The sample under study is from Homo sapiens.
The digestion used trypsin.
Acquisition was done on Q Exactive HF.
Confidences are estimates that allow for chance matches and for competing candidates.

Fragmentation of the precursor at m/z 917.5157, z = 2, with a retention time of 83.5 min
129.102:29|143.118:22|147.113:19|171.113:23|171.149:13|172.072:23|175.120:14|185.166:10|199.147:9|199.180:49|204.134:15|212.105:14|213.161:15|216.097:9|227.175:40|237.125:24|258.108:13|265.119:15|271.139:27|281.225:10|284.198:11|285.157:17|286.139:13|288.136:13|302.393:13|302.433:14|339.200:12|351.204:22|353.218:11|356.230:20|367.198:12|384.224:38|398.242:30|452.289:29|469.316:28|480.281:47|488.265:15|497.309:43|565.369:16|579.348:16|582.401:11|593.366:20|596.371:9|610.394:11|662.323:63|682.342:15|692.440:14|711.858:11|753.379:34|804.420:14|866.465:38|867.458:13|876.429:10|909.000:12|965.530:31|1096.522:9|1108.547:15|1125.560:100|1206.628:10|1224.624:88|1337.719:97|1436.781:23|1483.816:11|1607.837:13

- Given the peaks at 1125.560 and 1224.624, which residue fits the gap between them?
  It works out to 99.064, which fits valine (V) (residue mass 99.068).

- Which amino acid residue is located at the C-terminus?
  K, lysine.

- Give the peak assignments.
  129.10,y1-H2O
143.12,internal LG-CO
147.11,y1
171.11,internal LG
172.07,internal GN
185.17,internal VL-CO
199.18,a2
204.13,y2
213.16,internal VL
227.18,b2
271.14,internal GNV
284.20,b3
285.16,internal LGN
351.20,y3
384.22,internal LGNV
398.24,b4
469.32,a5
480.28,b5-NH3
488.27,y4
497.31,b5
582.40,a6
593.37,b6-NH3
610.39,b6
682.34,y5
692.44,b7-NH3
753.38,y6
804.42,y14++
866.47,y7
909.00,precursor-NH3++
965.53,y8
1108.55,y9-NH3
1125.56,y9
1224.62,y10
1337.72,y11
1436.78,y12
1483.82,b13
1607.84,y14

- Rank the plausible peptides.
  LLGNVLVC[Carbamidomethyl]VLAH[Carbamidomethyl]HFGK
Conf.: high, 85%
Next best: none